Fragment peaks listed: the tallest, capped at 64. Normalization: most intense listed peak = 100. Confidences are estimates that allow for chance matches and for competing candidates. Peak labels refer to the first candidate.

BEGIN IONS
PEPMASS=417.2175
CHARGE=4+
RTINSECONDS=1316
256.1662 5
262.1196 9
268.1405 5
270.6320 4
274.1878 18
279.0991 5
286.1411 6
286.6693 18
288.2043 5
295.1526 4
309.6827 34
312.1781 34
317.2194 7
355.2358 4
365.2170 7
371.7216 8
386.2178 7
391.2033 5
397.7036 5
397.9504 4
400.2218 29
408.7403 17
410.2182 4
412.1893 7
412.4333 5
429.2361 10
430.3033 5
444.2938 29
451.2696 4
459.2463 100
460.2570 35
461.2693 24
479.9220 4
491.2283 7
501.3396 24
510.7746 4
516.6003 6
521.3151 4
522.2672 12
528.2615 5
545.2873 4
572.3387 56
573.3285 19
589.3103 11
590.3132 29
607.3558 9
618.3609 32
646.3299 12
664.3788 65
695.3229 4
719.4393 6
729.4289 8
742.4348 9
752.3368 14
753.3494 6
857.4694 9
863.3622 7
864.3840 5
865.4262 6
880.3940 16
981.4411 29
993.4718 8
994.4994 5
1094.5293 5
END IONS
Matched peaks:
  312.1781 y2 +HR
  459.2463 y3 +F
  572.3387 y4 +I
  286.6693 y4^2+
  742.4348 y6 +GI
  371.7216 y6^2+
  857.4694 y7 +D
  429.2361 y7^2+
  510.7746 y8^2+ +Y
  522.2672 y12^3+
  386.2178 b3 +TQR
  646.3299 b5 +PY
  981.4411 b8 +YDG
  491.2283 b8^2+
  1094.5293 b9 +I
  295.1526 y2-NH3
  286.1411 int. DGI
  545.2873 int. QRPY
Best candidate: TQRPYYDGIIFHR
P(correct): 0.99
Modified residues: none
Molecular formula: C77H112N22O20
Calculated monoisotopic mass: 1664.8423 Da
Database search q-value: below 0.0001
Source protein: Peptidyl-prolyl cis-trans isomerase (MXAN_3764, Q1D5X7)
Measured neutral mass: 1664.841 Da
Order not shown by the fragments: Q2-R3, P4-Y5, H12-R13

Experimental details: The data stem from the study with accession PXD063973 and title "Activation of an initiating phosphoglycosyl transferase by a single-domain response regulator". The analysed material came from Myxococcus xanthus DK 1622. Sample details: strain: DK1622 background; material: cells. Digestion: trypsin. The measurements used Orbitrap Exploris 480 as the mass spectrometer and HCD for fragmentation.